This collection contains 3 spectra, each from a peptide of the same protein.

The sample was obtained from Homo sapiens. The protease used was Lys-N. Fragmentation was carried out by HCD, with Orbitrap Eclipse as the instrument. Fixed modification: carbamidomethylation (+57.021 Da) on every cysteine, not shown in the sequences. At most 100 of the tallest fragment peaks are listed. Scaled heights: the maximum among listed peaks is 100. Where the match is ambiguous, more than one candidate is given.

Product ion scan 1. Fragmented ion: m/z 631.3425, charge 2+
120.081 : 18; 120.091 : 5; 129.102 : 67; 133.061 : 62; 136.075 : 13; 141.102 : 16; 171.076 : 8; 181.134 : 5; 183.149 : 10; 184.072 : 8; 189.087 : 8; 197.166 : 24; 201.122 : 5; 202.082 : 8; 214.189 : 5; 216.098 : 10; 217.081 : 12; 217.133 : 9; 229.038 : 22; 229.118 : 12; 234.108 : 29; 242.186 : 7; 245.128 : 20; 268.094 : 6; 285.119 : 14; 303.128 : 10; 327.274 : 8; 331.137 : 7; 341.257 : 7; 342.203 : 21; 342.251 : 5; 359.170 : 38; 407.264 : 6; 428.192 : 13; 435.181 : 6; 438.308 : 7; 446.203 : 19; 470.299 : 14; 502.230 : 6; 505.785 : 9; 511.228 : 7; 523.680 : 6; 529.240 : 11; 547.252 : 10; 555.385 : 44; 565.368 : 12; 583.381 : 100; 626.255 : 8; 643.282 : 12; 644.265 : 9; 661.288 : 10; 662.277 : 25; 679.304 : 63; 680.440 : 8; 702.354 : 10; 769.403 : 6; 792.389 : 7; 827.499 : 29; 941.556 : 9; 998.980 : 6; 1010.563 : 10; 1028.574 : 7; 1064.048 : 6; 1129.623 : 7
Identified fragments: 120.08 -> immonium F, 133.06 -> y1+, 171.08 -> internal ST-H2O, 184.07 -> internal NS-H2O, 189.09 -> internal ST, 201.12 -> internal VE-CO, 202.08 -> internal NS, 214.19 -> a2+, 216.10 -> y2-H2O+, 217.08 -> y2-NH3+, 217.13 -> internal PF-CO, 229.12 -> internal VE, 234.11 -> y2+, 242.19 -> b2+, 245.13 -> internal PF, 303.13 -> y3-H2O+, 341.26 -> b3+, 342.20 -> internal IVE, 359.17 -> internal PFN, 435.18 -> y4+, 446.20 -> internal PFNS, 470.30 -> b4+, 505.79 -> b9-H2O++, 547.25 -> internal PFNST, 555.39 -> a5+, 565.37 -> b5-H2O+, 583.38 -> b5+, 661.29 -> y6-H2O+, 662.28 -> y6-NH3+, 679.30 -> y6+, 680.44 -> b6+, 792.39 -> y7+, 827.50 -> b7+, 941.56 -> b8+, 1010.56 -> b9-H2O+, 1028.57 -> b9+, 1129.62 -> b10+
Best hit: KIVEIPFNSTN
Probability: 99%

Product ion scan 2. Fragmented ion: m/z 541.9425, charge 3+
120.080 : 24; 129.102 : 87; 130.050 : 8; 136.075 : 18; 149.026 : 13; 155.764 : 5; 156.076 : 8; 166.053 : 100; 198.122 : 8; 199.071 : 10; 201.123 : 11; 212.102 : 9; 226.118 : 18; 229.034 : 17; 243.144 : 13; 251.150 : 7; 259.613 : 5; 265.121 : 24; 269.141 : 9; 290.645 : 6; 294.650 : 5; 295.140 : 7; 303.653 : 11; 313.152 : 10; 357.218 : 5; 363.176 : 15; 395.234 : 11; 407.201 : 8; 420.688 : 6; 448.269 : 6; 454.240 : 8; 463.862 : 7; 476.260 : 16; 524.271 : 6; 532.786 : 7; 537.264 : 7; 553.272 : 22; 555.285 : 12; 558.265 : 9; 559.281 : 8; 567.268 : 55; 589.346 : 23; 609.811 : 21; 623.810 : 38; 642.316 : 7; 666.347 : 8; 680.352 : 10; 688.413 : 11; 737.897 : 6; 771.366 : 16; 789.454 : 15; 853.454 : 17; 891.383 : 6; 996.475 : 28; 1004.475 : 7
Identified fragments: 166.05 -> y1+, 201.12 -> y2-CH4SO+, 212.10 -> internal NP, 226.12 -> b2-NH3+, 243.14 -> b2+, 251.15 -> internal HL, 265.12 -> y2+, 269.14 -> b5-H2O++, 313.15 -> b6-NH3++, 363.18 -> internal PQH, 454.24 -> b4+, 476.26 -> internal PQHL, 555.29 -> b5+, 558.27 -> b10-H2O++, 567.27 -> b10++, 589.35 -> internal PQHLL, 623.81 -> b11++, 642.32 -> b6+, 680.35 -> b12++, 688.41 -> internal PQHLLV, 771.37 -> b7+, 789.45 -> y7-CH4SO+, 853.45 -> y7+, 996.48 -> b9+
Best hit: KNPNTSEPQHLLVM(ox)
Probability: 99%

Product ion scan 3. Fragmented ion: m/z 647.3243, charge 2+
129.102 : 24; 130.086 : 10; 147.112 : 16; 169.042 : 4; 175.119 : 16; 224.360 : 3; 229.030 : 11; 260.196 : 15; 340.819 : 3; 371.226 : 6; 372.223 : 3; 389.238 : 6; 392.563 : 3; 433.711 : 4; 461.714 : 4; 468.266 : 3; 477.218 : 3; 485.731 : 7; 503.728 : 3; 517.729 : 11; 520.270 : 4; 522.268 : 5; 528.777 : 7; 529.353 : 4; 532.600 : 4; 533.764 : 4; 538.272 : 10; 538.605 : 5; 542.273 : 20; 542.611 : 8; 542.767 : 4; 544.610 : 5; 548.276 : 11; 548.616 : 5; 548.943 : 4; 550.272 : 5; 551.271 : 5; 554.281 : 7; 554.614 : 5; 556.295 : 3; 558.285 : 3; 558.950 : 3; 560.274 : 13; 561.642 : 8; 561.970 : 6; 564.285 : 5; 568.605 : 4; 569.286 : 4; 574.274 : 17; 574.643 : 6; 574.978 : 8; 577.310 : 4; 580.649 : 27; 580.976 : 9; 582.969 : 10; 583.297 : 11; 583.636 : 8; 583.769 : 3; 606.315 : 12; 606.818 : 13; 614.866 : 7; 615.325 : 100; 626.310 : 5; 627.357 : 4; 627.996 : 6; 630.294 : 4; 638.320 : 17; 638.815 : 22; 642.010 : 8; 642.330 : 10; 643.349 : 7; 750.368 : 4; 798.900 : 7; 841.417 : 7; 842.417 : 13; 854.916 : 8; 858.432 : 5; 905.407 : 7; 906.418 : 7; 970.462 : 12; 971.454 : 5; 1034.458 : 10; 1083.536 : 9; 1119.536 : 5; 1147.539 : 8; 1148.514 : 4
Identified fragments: 129.10 -> y1-H2O+, 130.09 -> y1-NH3+, 147.11 -> y1+, 260.20 -> y2+, 371.23 -> y3-H2O+, 372.22 -> b3+, 389.24 -> y3+, 461.71 -> y7++, 517.73 -> b8++, 574.27 -> b9++, 615.33 -> prec-CH4SO++, 638.32 -> prec-H2O++, 638.82 -> prec-NH3++, 643.35 -> b5+, 841.42 -> b7-CH4SO+, 858.43 -> y7-CH4SO+, 905.41 -> b7+, 906.42 -> b7+ isotope, 1034.46 -> b8+, 1083.54 -> b9-CH4SO+, 1119.54 -> a9+, 1147.54 -> b9+, 1148.51 -> y9-NH3+
Best hit: KKDRDM(ox)DELK
Probability: 99%

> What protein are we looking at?
Sodium/potassium-transporting ATPase subunit alpha-1 (ATP1A1, P05023).

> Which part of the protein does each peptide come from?
KKDRDMDELK (27-36), KIVEIPFNSTN (476-486), KNPNTSEPQHLLVM (494-507).

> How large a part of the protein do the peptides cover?
Of the 1023 residues in the protein, the peptides cover 35, or 3%.